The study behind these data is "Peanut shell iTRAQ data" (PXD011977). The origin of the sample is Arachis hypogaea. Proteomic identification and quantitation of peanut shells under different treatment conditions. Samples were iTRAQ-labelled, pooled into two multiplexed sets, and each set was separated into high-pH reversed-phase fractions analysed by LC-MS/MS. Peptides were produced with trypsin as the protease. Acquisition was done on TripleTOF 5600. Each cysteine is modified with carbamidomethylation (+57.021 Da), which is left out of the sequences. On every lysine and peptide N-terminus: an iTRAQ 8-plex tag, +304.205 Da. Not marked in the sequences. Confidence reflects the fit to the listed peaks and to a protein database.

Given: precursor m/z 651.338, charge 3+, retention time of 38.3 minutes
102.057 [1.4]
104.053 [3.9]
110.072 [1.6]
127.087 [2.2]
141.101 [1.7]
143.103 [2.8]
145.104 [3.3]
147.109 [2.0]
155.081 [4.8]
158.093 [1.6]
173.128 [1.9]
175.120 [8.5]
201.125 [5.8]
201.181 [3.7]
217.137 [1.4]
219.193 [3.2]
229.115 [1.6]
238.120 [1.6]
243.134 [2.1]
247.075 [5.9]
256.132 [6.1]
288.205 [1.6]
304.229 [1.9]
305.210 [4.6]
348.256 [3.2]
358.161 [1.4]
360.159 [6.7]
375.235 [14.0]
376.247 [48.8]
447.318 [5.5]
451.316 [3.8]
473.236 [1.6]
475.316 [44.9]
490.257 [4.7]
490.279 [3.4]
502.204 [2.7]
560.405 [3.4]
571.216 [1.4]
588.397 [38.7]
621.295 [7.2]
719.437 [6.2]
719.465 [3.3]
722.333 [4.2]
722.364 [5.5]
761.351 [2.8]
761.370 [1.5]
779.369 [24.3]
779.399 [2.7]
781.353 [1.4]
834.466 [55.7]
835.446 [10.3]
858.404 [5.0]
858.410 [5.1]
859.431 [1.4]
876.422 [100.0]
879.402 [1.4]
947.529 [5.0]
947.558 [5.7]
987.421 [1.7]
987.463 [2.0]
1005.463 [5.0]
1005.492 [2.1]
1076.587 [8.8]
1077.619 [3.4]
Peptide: AVLMDLEPGTMDSIR
Conf.: leaning, 65%
Not ruled out: AVLMDLEPGTMDSLR, doubtful, 35%
Leucine and isoleucine cannot be told apart here.
Ion assignments for the first candidate:
175.12 y1+
288.21 y2+
375.24 y3+
490.26 y4+
621.30 y5+
722.36 y6+
779.37 y7+
876.42 y8+
1005.46 y9+
376.25 b1+
475.32 b2+
588.40 b3+
719.44 b4+
834.47 b5+
947.56 b6+
1076.59 b7+
158.09 y1-NH3+
473.24 y4-NH3+
761.37 y7-H2O+
858.41 y8-H2O+
987.46 y9-H2O+
348.26 a1+
447.32 a2+
560.41 a3+
127.09 internal PG-CO
155.08 internal PG
243.13 internal LE
247.08 internal MD
358.16 internal DLE
360.16 internal LMD
104.05 imm M
305.21 intact tag